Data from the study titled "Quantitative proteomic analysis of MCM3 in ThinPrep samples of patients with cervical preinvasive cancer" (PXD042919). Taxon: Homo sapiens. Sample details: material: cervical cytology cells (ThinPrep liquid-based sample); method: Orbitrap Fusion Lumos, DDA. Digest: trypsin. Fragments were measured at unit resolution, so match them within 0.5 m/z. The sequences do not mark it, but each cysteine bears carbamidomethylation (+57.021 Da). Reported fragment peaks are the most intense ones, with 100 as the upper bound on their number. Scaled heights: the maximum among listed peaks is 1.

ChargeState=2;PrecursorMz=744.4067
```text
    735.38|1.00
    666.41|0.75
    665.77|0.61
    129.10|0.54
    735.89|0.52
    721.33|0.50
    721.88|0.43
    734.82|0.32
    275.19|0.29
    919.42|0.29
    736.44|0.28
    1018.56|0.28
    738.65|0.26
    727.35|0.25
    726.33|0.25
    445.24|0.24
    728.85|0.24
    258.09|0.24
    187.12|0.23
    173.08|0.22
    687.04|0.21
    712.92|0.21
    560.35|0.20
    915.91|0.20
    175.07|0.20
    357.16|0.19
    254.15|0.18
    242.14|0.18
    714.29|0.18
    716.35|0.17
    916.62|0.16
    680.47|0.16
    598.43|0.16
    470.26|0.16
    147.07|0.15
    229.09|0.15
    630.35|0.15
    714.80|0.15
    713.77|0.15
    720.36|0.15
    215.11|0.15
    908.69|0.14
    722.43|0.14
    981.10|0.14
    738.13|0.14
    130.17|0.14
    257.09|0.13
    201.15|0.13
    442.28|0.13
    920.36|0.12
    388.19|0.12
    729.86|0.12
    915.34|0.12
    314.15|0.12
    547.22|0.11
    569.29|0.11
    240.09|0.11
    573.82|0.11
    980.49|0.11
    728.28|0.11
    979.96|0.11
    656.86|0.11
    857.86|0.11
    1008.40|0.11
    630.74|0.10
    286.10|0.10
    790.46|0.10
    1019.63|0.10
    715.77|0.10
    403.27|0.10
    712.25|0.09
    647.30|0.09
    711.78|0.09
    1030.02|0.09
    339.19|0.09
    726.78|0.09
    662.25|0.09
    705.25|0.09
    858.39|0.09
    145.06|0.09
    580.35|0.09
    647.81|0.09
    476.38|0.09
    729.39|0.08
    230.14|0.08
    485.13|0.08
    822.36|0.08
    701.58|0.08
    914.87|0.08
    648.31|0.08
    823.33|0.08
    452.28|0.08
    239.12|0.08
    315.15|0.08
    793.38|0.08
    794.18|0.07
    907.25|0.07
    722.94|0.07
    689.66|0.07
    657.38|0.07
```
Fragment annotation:
y1	175.07
a2	201.15
b2	229.09
a3	314.15
a4	442.28
b4-H2O	452.28
b4	470.26
y4	476.38
y5	547.22
b5	569.29
b12++	657.38
y6	662.25
precursor-H2O++	735.38
y7	790.46
y8	919.42
y8 M+1	920.36
y9	1018.56
y9 M+1	1019.63
Top candidate: EVLKVEKDAATER
Posterior probability: 0.99
Next best: none close
Chemical formula: C63H110N18O23
Theoretical neutral mass: 1486.7991 Da
Precursor error: -0.2 ppm
Matched intensity: 19%
Bonds covered: 8 of 12
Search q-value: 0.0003
Source protein: Periplakin (PPL, O60437)
Position in protein: 1116-1128
Precursor neutral mass: 1486.799 Da